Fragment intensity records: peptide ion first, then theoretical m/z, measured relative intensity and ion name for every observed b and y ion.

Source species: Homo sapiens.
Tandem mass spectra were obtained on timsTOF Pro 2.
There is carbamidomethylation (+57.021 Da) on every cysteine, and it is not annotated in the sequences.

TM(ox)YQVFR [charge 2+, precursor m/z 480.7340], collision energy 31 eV
322.187 772 y2
421.256 999 y3
549.314 325 y4
712.378 674 y5
859.413 431 y6

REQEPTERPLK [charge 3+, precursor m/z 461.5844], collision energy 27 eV
321.700 594 y5^2
357.250 648 y3
414.210 387 b3
420.751 945 y7^2
543.252 594 b4
642.393 612 y5
741.353 999 b6
743.441 504 y6
840.494 81 y7
969.536 369 y8

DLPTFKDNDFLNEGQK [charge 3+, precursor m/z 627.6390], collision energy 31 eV
418.219 597 y7^2
575.278 543 y5
597.277 87 b10^2
654.315 999 y11^2
688.362 825 y6
727.849 597 y12^2
778.373 537 y13^2
817.409 463 b7
826.899 590 y14^2
835.431 597 y7
950.458 322 y8
1046.479 342 b9
1064.501 309 y9
1179.528 429 y10
1193.547 288 b10
1307.623 60 y11

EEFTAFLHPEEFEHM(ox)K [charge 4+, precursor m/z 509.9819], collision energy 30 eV
259.092 999 b2
294.148 606 y2
431.207 340 y3
483.205 506 y7^2
531.732 939 y8^2
560.250 546 y4
600.261 946 y9^2
656.803 686 y10^2
707.318 67 y5
730.337 613 y11^2
765.856 746 y12^2
816.380 719 y13^2
836.361 413 y6
965.403 639 y7
1062.456 393 y8
1199.515 539 y9
1201.552 473 b10

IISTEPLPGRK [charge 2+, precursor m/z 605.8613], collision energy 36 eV
360.235 664 y3
457.288 352 y4
544.298 347 b5
570.372 312 y5
641.350 121 b6
667.425 716 y6
796.468 364 y7
897.515 670 y8
984.547 999 y9
1097.631 115 y10

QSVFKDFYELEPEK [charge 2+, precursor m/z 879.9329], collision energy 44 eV
315.166 467 b3
373.208 999 y3
462.235 420 b4
502.251 681 y4
590.330 831 b5
615.335 486 y5
705.357 411 b6
744.377 476 y6
1054.509 84 y8
1144.531 486 b9
1169.536 373 y9
1257.615 570 b10
1297.631 458 y10
1386.658 187 b11
1444.699 495 y11

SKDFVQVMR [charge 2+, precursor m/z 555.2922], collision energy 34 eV
306.159 260 y2
331.161 521 b3
405.228 215 y3
478.230 147 b4
533.286 335 y4
577.298 348 b5
632.355 487 y5
705.357 125 b6
779.423 580 y6
894.450 999 y7
935.466 135 b8
1022.545 54 y8

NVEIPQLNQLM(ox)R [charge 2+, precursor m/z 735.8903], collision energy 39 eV
214.119 579 b2
343.161 177 b3
435.238 364 y3
456.245 850 b4
790.424 719 y6
908.484 579 b8
918.483 373 y7
1015.535 999 y8
1128.619 532 y9

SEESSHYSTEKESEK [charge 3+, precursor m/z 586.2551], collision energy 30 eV
363.187 378 y3
433.157 103 b4
492.230 389 y4
550.759 686 y9^2
619.288 373 y10^2
620.325 475 y5
633.268 448 b11^2
657.247 367 b6
662.804 443 y11^2
697.789 502 b12^2
706.320 999 y12^2
749.368 308 y6
770.842 529 y13^2
835.363 642 y14^2
850.415 59 y7
937.447 108 y8
1100.511 432 y9

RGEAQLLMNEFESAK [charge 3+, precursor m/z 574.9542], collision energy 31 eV
305.182 233 y3
414.210 364 b4
542.268 282 b5
581.293 369 y5
591.297 559 y10^2
655.326 244 y11^2
655.352 999 b6
710.336 228 y6
768.436 125 b7
824.378 657 y7
899.477 206 b8
955.419 320 y8
1068.503 228 y9
1181.587 364 y10

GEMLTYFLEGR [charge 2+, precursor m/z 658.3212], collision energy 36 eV
318.112 210 b3
361.183 370 y3
431.196 542 b4
474.267 314 y4
621.336 542 y5
695.307 191 b6
784.399 684 y6
885.446 999 y7
955.459 475 b8
998.531 308 y8
1129.571 783 y9

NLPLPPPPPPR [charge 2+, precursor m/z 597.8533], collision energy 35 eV
563.330 609 y5
660.383 865 y6
757.436 767 y7
967.572 938 y9
1020.588 999 b10

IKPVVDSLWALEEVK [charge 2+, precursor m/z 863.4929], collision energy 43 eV
438.307 685 b4
688.388 546 y6
874.467 999 y7
1038.598 534 b9
1288.678 488 y11
1387.747 558 y12
1484.800 558 y13